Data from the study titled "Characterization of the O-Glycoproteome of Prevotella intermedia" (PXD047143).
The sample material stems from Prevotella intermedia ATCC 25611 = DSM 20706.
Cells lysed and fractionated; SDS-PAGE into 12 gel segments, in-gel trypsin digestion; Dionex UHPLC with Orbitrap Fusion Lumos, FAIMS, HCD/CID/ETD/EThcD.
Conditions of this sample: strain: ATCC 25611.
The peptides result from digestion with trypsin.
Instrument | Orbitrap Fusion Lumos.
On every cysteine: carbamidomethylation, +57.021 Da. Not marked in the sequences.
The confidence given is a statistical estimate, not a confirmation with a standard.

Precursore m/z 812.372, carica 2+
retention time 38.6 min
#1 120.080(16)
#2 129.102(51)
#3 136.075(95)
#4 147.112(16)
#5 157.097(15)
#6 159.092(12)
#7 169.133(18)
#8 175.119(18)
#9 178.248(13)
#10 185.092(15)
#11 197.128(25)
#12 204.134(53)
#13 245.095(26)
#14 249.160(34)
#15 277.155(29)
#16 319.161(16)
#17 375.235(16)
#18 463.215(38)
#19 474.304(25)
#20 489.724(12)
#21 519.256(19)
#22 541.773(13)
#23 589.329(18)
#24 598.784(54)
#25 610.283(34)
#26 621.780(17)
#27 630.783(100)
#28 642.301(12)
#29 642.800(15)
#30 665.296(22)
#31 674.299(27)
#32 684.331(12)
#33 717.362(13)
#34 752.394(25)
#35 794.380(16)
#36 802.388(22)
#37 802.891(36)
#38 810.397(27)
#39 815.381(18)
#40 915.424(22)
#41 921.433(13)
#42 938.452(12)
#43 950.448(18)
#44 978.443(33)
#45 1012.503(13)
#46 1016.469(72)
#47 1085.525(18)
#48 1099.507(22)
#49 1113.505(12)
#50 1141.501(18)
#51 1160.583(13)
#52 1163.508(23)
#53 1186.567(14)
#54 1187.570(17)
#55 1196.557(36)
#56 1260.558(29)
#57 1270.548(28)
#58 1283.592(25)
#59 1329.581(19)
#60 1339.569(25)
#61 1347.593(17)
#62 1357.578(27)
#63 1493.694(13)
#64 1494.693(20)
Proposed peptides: {"LYSPM(ox)TM(diox)YDVSIR": "good, 90%"}
Mods: oxidation on M5 and dioxidation on M7 | Elemental formula: C70H110N16O24S2 | Calculated monoisotopic mass: 1622.7320 Da | Intensity explained: 48% | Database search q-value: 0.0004 | Measured neutral mass: 1622.729 Da | Stretches of unproven order: L1-Y2, S11-I12
Peak identities:
immonium Y: 136.075
y1: 175.119
a2: 249.160
b2: 277.155
y3: 375.235
y4: 474.304
y5: 589.329
y10-CH4SO++: 598.784
y10-H2O++: 621.780
y10++: 630.783
y11-CH4SO++: 642.301
y11-CH4SO++ M+1: 642.800
y11-H2O++: 665.296
y11++: 674.299
y6: 752.394
y7: 915.424
y8: 1016.469
y9-CH4SO: 1099.507
y9: 1163.508
y10-CH4SO: 1196.557
y10: 1260.558
y11-CH4SO: 1283.592
y11-H2O: 1329.581
y11: 1347.593